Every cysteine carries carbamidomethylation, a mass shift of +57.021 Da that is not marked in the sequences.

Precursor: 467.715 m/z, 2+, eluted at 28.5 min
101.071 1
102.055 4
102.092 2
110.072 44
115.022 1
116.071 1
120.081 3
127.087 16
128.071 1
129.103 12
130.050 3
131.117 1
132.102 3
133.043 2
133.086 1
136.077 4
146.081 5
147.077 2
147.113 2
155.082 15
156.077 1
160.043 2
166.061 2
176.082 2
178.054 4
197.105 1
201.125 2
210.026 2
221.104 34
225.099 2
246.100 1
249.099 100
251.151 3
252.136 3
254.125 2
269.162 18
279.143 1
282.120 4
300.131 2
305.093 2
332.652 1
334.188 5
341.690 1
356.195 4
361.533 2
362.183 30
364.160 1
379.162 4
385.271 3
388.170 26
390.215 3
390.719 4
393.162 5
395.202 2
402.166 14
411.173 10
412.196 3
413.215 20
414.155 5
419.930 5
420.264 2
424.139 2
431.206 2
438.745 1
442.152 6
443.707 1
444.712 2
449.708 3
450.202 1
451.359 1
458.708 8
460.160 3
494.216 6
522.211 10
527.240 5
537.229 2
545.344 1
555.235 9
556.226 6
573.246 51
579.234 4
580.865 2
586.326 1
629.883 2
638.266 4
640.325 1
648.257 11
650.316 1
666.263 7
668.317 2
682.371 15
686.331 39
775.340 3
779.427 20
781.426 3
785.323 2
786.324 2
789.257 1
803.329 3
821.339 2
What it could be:
1. [-17.0265]-QHLCGSHL: confident, 99%
PTMs: cyclisation to pyroglutamate on the N-terminus
Explained intensity: 65%
Bond coverage: 7 of 7
Fragment annotation: 249.10 b2, 573.25 y5, 110.07 immonium H, 686.33 y6, 221.10 a2, 362.18 b3, 413.22 y4, 269.16 y2, 402.17 b7++, 648.26 b6-H2O, 522.21 b4, 555.24 y5-H2O, 458.71 p-H2O++, 666.26 b6, 442.15 internal-CGSH, 494.22 a4, 393.16 b7-H2O++, 334.19 a3, 356.20 y3, 579.23 b5, 282.12 internal-GSH, 132.10 y1, 412.20 y7++, 251.15 y2-H2O, 803.33 b7, 395.20 y4-H2O, 225.10 internal-SH, 133.04 immonium C(cam), 668.32 y6-H2O, 786.32 b7-H2O isotope, 785.32 b7-H2O, 305.09 internal-CGS, 101.07 immonium Q, 197.11 internal-SH-CO

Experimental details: The sample derives from Homo sapiens. Digestion enzyme: none used. Measurements were performed with Orbitrap Exploris 480 as the instrument.